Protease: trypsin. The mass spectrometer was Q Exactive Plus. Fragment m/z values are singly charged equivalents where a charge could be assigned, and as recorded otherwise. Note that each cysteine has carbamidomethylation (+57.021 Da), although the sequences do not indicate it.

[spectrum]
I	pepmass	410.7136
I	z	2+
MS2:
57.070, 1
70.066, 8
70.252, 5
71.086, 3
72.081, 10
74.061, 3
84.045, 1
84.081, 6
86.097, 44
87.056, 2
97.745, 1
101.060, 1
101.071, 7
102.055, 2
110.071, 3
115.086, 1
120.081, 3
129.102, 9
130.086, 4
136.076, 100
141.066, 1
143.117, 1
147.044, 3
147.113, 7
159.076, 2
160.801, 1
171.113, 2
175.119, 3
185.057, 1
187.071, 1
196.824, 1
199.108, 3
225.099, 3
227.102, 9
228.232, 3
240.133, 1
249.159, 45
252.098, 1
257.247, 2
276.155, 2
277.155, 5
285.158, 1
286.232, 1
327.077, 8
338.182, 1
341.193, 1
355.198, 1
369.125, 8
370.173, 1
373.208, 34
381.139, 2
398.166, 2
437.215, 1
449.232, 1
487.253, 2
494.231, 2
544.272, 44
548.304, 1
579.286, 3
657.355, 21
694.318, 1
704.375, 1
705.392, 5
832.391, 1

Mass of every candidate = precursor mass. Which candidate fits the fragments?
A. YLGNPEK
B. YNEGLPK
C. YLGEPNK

YLGNPEK, candidate A. Matched b and y ions stand at 7 for A, 2 for B and 5 for C.

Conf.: 99%
Annotated peaks:
imm. P: 70.066
imm. E-18: 84.045
imm. K-17: 84.081
imm. L/I: 86.097
imm. N: 87.056
imm. E: 102.055
y1-18: 129.102
y1-17: 130.086
imm. Y: 136.076
internal-LG-28: 143.117
y1: 147.113
internal-LG: 171.113
internal-PE-28: 199.108
internal-PE: 227.102
a2: 249.159
y2: 276.155
b2: 277.155
internal-LGN: 285.158
y3-18: 355.198
y3: 373.208
internal-GNPE: 398.166
y4: 487.253
y5: 544.272
y6: 657.355